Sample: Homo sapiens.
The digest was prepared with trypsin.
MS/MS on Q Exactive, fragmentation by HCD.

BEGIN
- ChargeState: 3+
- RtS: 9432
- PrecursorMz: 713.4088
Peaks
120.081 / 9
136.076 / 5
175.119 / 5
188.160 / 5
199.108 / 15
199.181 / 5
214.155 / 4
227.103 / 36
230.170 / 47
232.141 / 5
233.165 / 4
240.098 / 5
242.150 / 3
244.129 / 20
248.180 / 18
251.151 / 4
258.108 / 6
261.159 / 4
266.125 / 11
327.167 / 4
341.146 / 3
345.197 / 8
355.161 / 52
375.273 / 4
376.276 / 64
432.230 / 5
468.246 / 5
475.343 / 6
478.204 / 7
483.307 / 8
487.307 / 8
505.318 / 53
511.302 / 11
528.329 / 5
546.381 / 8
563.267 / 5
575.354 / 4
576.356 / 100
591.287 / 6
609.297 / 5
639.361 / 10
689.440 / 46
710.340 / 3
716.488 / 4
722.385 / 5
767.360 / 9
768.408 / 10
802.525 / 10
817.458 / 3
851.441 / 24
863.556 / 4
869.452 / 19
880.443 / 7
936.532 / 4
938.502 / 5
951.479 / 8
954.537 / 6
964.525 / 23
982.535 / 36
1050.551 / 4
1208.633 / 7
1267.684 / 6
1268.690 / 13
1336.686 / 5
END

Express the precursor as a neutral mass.
The m/z less the proton mass (1.00728), all multiplied by 3, is 2137.205 Da.

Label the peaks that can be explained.
120.081	Imm-F
199.108	int(PE-CO)
214.155	int(QL-CO)
227.103	int(PE)
230.170	intact tag
233.165	a2
240.098	int(QE-H2O)
242.150	int(QL)
251.151	int(LH)
258.108	int(QE)
261.159	b2
266.125	int(HQ)
355.161	int(PEQ)
376.276	y1
468.246	int(LPEQ)
483.307	a4
487.307	y2-H2O
505.318	y2
511.302	b4
576.356	y3
639.361	b5
689.440	y4
768.408	b6
802.525	y5
817.458	b14++
851.441	b7-H2O
869.452	b7
954.537	a8
964.525	b8-H2O
982.535	b8
1208.633	b10
1336.686	b11

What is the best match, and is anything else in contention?
FLLHQETLPEQLLAEK[TMT6plex] (prob. 0.99)

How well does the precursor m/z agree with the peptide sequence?
The m/z calculates to 713.4068, so the error is +2.8 ppm.

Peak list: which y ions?
y1, y2, y3, y4 and y5.